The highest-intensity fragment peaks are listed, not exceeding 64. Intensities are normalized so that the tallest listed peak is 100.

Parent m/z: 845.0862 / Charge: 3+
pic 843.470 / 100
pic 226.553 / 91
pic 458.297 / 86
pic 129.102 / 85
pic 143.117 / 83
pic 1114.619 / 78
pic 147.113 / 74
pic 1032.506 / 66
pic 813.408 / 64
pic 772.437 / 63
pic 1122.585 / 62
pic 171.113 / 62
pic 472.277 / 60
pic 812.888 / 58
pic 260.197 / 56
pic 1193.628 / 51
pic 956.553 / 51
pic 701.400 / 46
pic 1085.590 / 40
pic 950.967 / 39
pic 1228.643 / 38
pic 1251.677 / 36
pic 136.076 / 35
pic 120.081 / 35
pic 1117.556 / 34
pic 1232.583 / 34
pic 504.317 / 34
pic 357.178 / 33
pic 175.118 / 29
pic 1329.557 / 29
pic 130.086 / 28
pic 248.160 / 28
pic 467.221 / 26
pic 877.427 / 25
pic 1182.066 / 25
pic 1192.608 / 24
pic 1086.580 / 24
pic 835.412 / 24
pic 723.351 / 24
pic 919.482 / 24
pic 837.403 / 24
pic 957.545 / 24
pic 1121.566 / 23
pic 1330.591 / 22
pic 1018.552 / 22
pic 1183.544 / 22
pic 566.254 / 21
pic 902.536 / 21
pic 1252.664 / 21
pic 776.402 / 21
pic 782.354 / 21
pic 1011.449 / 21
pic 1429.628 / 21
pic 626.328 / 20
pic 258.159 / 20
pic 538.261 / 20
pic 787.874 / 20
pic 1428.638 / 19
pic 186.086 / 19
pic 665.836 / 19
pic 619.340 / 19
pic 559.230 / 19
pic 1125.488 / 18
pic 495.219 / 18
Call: AVEGLYFSDHYHPDAALSSLGKR
Match confidence: very strong
Competing matches: -
Molecular formula: C114H169N31O35
Calculated mass: 2532.2397 Da
Precursor mass error: -1.2 ppm
Intensity explained: 26%
Backbone bonds with an ion: 11 of 22
From protein: Amino acid/amide ABC transporter substrate-binding protein, HAAT family (Ferpe_1258, H9UCU5)
Residues: 259-281
Measured neutral mass: 2532.237 Da
Residues the ladder does not order: A1-V2, S8-D9, H10-Y11, P13-D14, A15-K22
Fragment assignments: 175.118 y1; 902.536 y9; 1114.619 y11; 1251.677 y12; 776.402 y14++; 877.427 y16++; 950.967 y17++; 1032.506 y18++; 1117.556 y20++; 1182.066 y21++; 171.113 b2; 357.178 b4; 143.117 a2; 120.081 Imm-F; 136.076 Imm-Y

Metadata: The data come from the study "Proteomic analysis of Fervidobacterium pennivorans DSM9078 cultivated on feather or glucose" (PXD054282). The origin of the sample is Fervidobacterium pennivorans DSM 9078. Digestion: trypsin. The mass spectrometer used for acquisition was Orbitrap Exploris 480.